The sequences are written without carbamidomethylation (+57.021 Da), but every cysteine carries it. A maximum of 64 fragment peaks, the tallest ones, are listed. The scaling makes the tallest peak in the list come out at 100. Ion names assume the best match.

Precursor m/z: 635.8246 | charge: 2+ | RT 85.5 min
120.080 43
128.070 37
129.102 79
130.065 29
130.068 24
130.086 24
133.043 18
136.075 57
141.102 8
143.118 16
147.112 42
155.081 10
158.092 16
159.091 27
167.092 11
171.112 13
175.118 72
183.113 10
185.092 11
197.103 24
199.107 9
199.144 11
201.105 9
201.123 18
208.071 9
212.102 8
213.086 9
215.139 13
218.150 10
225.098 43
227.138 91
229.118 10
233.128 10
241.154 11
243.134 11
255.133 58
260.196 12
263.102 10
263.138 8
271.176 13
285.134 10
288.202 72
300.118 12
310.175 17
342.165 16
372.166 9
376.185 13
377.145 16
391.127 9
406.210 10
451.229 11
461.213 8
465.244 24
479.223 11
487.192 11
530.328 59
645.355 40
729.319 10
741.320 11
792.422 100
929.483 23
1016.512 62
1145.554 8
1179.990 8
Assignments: 175.118 y1, 288.202 y2, 530.328 y4, 645.355 y5, 792.422 y6, 929.483 y7, 465.244 y7²⁺, 1016.512 y8, 1145.554 y9, 255.133 b2, 342.165 b3, 479.223 b4, 741.320 b6, 158.092 y1-NH3, 271.176 y2-NH3, 461.213 b4-H2O, 227.138 a2, 451.229 a4, 197.103 int SH-CO, 201.123 int DL-CO, 215.139 int LE-CO, 225.098 int SH, 229.118 int DL, 243.134 int LE, 263.102 int FD, 285.134 int HF, 372.166 int SHF, 376.185 int FDL, 487.192 int SHFD, 120.080 F immonium
Peptide: (+26.02)-VESHFDLELR (confidence 90%)
Modified residues: an acetaldehyde adduct on the N-terminus | Calculated mass: 1269.6354 Da | Mass error: -0.6 ppm | Cleavages seen: 8 of 9 | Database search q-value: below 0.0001 | From protein: Pre-mRNA-processing-splicing factor 8 (PRPF8, Q6P2Q9) | Residues: 677-686 | Protein's organism: Homo sapiens | Order taken from the database: L7-E8

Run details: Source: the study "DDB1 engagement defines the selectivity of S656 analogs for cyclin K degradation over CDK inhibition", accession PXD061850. Species of origin: Homo sapiens. The study characterises S656, a molecular glue degrader that drives CRL4-dependent degradation of cyclin K, found in a phenotypic screen of primary acute myeloid leukemia specimens. Whole-proteome mass spectrometry compared OCI-AML5 cells treated for 5 hours with 8 µM S656 or DMSO vehicle in biological triplicate. Digestion: trypsin. Fragmentation by HCD; spectra measured on Q Exactive HF.